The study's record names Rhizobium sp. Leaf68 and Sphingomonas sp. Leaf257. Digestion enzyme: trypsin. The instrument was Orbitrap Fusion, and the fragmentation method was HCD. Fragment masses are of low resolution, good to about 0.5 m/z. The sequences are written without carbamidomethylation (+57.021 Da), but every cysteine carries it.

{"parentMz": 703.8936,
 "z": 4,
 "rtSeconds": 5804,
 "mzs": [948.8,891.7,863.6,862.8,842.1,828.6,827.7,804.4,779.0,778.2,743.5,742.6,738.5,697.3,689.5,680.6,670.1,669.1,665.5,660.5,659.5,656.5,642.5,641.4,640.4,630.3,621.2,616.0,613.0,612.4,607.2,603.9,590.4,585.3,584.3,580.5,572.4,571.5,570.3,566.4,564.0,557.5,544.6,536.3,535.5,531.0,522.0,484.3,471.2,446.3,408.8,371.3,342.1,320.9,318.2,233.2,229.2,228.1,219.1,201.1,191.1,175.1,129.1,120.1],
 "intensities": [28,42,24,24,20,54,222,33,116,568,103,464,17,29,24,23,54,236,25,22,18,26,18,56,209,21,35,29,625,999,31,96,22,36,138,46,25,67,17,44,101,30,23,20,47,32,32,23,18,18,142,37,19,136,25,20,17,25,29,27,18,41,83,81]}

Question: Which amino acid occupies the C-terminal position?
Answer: R, that is, arginine.

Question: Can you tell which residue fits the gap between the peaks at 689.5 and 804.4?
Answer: The distance between the peaks is 114.9, which fits the residue mass of aspartate (D), 115.0.

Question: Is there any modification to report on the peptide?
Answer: Nope.

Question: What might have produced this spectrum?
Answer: VKGGFTVDLNGAVAFLPGSQVDIRPVR
Probability: 99%

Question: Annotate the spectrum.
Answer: 612.4 is y11++, 778.2 is y14++, 742.6 is y13++, 669.1 is y12++, 827.7 is y15++, 640.4 is y5, 320.9 is y5++, 564.0 is y10++, 120.1 is Imm-F, 641.4 is y5 isotope, 891.7 is y17++, 175.1 is y1, 371.3 is y3, 804.4 is b8, 948.8 is y18++, 228.1 is b2, 665.5 is b14++, 689.5 is b7, 590.4 is b6

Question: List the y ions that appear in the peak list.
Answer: y1, y3, y5, y10, y11, y12, y13, y14, y15, y17 and y18.

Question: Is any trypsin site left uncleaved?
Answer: After K2; 1 in total.

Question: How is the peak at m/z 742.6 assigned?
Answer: m/z 742.6 is due to y13++, that is, the last 13 residues (FLPGSQVDIRPVR), charge 2+.

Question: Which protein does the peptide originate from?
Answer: 30S ribosomal protein S1 (rpsA, A0A147J5T8, Sphingomonas sanguinis), residues 123 to 149.